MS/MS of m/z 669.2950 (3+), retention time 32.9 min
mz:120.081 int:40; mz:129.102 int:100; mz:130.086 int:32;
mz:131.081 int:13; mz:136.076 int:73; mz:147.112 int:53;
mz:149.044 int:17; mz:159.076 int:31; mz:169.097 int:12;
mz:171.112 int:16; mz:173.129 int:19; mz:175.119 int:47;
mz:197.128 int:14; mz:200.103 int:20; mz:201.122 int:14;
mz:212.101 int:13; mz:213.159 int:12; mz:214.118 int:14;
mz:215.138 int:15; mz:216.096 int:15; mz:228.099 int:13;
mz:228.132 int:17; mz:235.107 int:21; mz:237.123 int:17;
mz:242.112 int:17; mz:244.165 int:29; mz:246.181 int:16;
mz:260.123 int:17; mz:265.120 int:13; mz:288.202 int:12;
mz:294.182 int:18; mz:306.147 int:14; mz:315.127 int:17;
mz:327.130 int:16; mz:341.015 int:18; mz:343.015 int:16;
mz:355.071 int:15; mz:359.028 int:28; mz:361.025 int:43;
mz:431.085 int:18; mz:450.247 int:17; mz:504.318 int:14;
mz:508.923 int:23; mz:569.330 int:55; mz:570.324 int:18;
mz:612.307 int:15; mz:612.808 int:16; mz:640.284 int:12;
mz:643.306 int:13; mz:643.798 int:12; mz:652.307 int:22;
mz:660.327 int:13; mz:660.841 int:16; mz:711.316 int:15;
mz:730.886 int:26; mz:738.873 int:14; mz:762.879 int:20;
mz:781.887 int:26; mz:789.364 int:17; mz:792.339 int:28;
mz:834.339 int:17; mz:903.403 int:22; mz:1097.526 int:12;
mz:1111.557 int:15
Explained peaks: 175.119 = y1 | 450.247 = y4 | 652.307 = y6 | 789.364 = y7 | 903.403 = y8 | 792.339 = y14(2+) | 159.076 = b2 | 260.123 = b3 | 242.112 = b3-H2O | 131.081 = a2 | 120.081 = imm. F | 136.076 = imm. Y
Ranking:
1. TGTYYAAVM(+15.99)ENHSDFAGR: 0.90
Modified residues: oxidation on M9; Theoretical neutral mass: 2004.8636 Da; Explained intensity: 25%; Bonds covered: 8 of 17; Precursor neutral mass: 2004.863 Da; Stretches of unproven order: T1-G2, Y5-E10, S13-D14, F15-G17

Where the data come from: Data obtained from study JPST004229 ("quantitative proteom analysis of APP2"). The origin of the sample is Arabidopsis thaliana. Digestion of the proteins employed trypsin. Acquisition details: instrument Orbitrap Exploris 480, fragmentation HCD.